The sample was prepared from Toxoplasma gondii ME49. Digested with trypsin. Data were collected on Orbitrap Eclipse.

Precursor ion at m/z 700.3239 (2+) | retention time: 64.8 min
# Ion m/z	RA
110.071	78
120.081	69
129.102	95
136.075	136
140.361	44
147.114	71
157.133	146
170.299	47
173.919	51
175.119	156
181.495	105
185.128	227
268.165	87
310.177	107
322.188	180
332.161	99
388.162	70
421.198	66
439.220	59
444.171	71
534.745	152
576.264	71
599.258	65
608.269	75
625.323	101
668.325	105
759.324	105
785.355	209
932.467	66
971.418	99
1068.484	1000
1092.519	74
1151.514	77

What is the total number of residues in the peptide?
Residue count: 11.

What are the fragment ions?
y1 +K at 147.114, y2 +Y at 310.177, y3 +E at 439.220, y5 +SV at 625.323, y6 +C(+57.02) at 785.355, y7 +W at 971.418, y8 +P at 1068.484, y8^2+ at 534.745, y9^2+ +M(+15.99) at 608.269, b2 +AL at 185.128, b3 +M(+15.99) at 332.161, y1-H2O at 129.102, y9-CH4SO at 1151.514, y9-CH4SO^2+ at 576.264, y9-H2O^2+ at 599.258, b3-CH4SO at 268.165, a2 at 157.133, parent-CH4SO^2+ at 668.325, int(PWC(+57.02)) at 444.171, immonium Y at 136.075

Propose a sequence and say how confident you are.
1. ALM(+15.99)PWC(+57.02)SVEYK, 99%

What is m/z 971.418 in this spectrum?
The signal at m/z 971.418 corresponds to y7, namely the last 7 residues (WCSVEYK), charge 1+.

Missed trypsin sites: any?
Missed sites: 0.

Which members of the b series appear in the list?
b2 and b3.